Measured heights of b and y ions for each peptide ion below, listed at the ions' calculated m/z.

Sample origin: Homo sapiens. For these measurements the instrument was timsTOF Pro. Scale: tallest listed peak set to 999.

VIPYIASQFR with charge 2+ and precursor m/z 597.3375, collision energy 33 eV
450.246,176 <y3>
473.276,240 <b4>
537.278,200 <y4>
608.315,891 <y5>
721.399,999 <y6>
884.462,367 <y7>
981.515,265 <y8>

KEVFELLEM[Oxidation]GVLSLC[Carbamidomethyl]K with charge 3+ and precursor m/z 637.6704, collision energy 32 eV
258.145,354 <b2>
307.143,462 <y2>
357.213,480 <b3>
373.708,348 <b6^2>
420.228,263 <y3>
430.250,245 <b7^2>
462.238,377 <y8^2>
494.771,434 <b8^2>
504.282,263 <b4>
507.260,999 <y4>
526.759,342 <y9^2>
596.800,245 <b10^2>
620.344,531 <y5>
633.324,508 <b5>
639.843,394 <y11^2>
746.392,223 <b13^2>
746.408,342 <b6>
776.433,234 <y7>
827.433,457 <y14^2>
859.492,337 <b7>
923.469,171 <y8>
988.535,154 <b8>
1052.511,143 <y9>

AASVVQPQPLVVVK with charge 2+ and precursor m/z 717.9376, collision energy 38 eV
230.114,271 <b3>
329.182,207 <b4>
345.250,495 <y3>
428.250,340 <b5>
444.318,142 <y4>
556.309,474 <b6>
654.455,659 <y6>
781.420,400 <b8>
782.513,172 <y7>
878.473,228 <b9>
879.566,999 <y8>
1007.625,297 <y9>
1106.693,215 <y10>

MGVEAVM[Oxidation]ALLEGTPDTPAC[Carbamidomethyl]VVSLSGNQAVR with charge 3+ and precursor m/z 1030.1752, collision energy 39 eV
274.187,999 <y2>
345.224,392 <y3>
417.180,252 <b4>
422.735,311 <y8^2>
466.251,488 <y9^2>
473.283,340 <y4>
488.217,311 <b5>
515.786,637 <y10^2>
587.286,326 <b6>
587.326,303 <y5>
644.347,518 <y6>
645.335,259 <y12^2>
729.380,400 <y14^2>
731.379,851 <y7>
734.321,311 <b7>
779.904,215 <y15^2>
805.358,163 <b8>
844.464,348 <y8>
885.944,851 <y17^2>
918.442,614 <b9>
931.496,503 <y9>
936.468,718 <y18^2>
964.978,266 <y19^2>
1029.500,696 <y20^2>
1030.564,185 <y10>
1031.526,481 <b10>
1086.042,185 <y21^2>
1129.632,370 <y11>
1160.569,200 <b11>
1217.590,222 <b12>
1289.663,170 <y12>
1318.638,407 <b13>
1457.753,81 <y14>
1530.718,348 <b15>
1631.766,355 <b16>

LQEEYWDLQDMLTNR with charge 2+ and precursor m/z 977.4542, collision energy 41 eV
242.150,999 <b2>
371.193,863 <b3>
390.210,527 <y3>
500.235,418 <b4>
503.294,418 <y4>
634.334,191 <y5>
663.298,481 <b5>
749.361,182 <y6>
849.378,191 <b6>
877.420,436 <y7>
964.405,109 <b7>
990.504,327 <y8>
1077.489,100 <b8>
1105.531,318 <y9>
1291.610,136 <y10>

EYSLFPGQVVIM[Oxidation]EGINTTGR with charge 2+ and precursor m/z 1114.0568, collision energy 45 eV
380.145,867 <b3>
493.229,999 <b4>
922.430,283 <b8>
1107.546,434 <y10>
1206.615,905 <y11>

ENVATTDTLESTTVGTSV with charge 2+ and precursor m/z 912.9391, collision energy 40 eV
244.093,296 <b2>
306.166,584 <y3>
343.161,517 <b3>
363.187,322 <y4>
414.198,85 <b4>
462.256,999 <y5>
515.246,322 <b5>
563.304,466 <y6>
616.294,398 <b6>
664.351,390 <y7>
731.321,220 <b7>
751.383,220 <y8>
832.368,525 <b8>
880.426,762 <y9>
945.452,466 <b9>
1074.495,542 <b10>
1310.632,203 <y13>
1411.680,93 <y14>
1462.691,85 <b14>

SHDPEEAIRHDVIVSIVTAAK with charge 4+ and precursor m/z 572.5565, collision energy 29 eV
289.187,999 <y3>
340.125,919 <b3>
390.235,284 <y4>
489.303,999 <y5>
566.221,329 <b5>
602.387,114 <y6>
644.289,715 <b11^2>
689.419,954 <y7>
693.823,601 <b12^2>
695.263,465 <b6>
750.365,897 <b13^2>
788.488,272 <y8>
799.900,795 <b14^2>
861.499,760 <y16^2>
949.492,114 <b17^2>
1035.485,329 <b9>

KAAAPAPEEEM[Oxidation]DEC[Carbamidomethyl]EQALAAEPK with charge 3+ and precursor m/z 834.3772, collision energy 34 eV
244.166,999 <y2>
342.214,278 <b4>
373.208,330 <y3>
444.245,547 <y4>
510.303,417 <b6>
515.282,513 <y5>
628.366,591 <y6>
628.777,799 <b12^2>
680.806,652 <y12^2>
693.298,573 <b13^2>
699.404,443 <y7>
818.845,582 <y14^2>
827.462,356 <y8>
837.835,773 <b15^2>
865.441,243 <b9>
901.864,625 <b16^2>
937.383,287 <b17^2>
956.505,191 <y9>
993.925,452 <b18^2>
994.484,408 <b10>
996.414,374 <y17^2>
1064.962,182 <b20^2>
1115.978,113 <y20^2>
1116.535,174 <y10>

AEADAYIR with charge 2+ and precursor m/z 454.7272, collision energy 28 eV
201.087,76 <b2>
272.124,183 <b3>
288.203,217 <y2>
387.151,70 <b4>
451.266,189 <y3>
522.303,999 <y4>
637.330,409 <y5>
708.367,721 <y6>
837.410,165 <y7>

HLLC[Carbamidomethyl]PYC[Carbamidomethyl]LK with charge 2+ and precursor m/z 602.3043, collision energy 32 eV
251.150,529 <b2>
364.234,344 <b3>
420.228,555 <y3>
524.265,560 <b4>
583.291,307 <y4>
621.318,185 <b5>
680.344,904 <y5>
784.381,645 <b6>
840.374,217 <y6>
944.412,307 <b7>
953.458,999 <y7>
1057.496,322 <b8>
1066.542,407 <y8>

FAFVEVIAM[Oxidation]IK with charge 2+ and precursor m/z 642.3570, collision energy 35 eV
219.113,356 <b2>
260.197,299 <y2>
366.181,471 <b3>
407.232,106 <y3>
465.250,274 <b4>
478.269,692 <y4>
591.353,999 <y5>
594.292,184 <b5>
690.422,569 <y6>
693.361,184 <b6>
806.445,233 <b7>
819.464,622 <y7>
877.482,229 <b8>
918.533,209 <y8>
1065.601,213 <y9>
1136.638,233 <y10>

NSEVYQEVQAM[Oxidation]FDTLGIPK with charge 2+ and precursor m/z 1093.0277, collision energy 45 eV
244.166,598 <y2>
331.125,700 <b3>
357.250,566 <y3>
414.271,876 <y4>
430.193,711 <b4>
527.355,299 <y5>
593.257,741 <b5>
628.403,340 <y6>
721.315,906 <b6>
743.430,103 <y7>
850.358,598 <b7>
890.498,608 <y8>
949.426,999 <b8>
1037.534,268 <y9>
1077.485,453 <b9>
1108.571,113 <y10>
1148.522,422 <b10>
1236.629,649 <y11>
1295.557,113 <b11>
1335.698,113 <y12>
1592.799,340 <y14>